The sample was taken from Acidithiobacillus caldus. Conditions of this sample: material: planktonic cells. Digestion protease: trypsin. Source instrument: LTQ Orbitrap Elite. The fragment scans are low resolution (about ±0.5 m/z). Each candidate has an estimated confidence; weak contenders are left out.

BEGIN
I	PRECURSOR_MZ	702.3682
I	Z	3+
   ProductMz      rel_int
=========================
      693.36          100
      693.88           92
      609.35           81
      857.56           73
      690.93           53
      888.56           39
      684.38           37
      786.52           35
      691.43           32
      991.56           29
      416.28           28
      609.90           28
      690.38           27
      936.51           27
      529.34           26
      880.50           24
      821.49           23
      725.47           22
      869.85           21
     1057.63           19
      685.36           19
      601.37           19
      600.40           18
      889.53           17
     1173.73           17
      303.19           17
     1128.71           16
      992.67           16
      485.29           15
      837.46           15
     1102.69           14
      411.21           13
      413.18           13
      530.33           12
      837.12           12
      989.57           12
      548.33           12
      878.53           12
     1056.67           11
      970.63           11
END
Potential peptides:
  QIAELGIYPALDPLDSFSR (confidence 0.90)
Formula: C96H149N23O30
Theoretical neutral mass: 2104.0841 Da
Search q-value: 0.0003
Protein: ATP synthase subunit beta (atpD, A0A1E7YWP9)
Position in protein: 331-349
Protein's organism: Acidithiobacillus caldus
Peak annotations:
411.21,y7++
600.40,y11-H2O++
609.35,y11++
690.93,y12++
725.47,b7
821.49,y7
888.56,b8
889.53,b8 isotope
936.51,y8
1056.67,b10